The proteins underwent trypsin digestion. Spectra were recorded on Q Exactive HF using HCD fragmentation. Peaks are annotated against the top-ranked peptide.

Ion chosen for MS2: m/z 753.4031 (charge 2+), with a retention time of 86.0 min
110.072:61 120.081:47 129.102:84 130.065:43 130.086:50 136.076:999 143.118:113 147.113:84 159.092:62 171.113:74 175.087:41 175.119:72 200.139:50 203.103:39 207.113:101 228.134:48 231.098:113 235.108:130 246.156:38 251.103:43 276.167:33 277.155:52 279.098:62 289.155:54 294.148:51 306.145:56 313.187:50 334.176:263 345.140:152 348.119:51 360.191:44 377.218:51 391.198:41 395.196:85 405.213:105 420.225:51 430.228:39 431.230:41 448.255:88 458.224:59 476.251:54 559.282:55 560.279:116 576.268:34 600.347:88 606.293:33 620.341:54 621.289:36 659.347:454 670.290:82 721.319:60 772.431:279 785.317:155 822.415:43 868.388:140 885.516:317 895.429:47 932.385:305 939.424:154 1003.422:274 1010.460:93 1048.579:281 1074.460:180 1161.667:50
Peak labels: no ion series assigned
Sequence: unidentified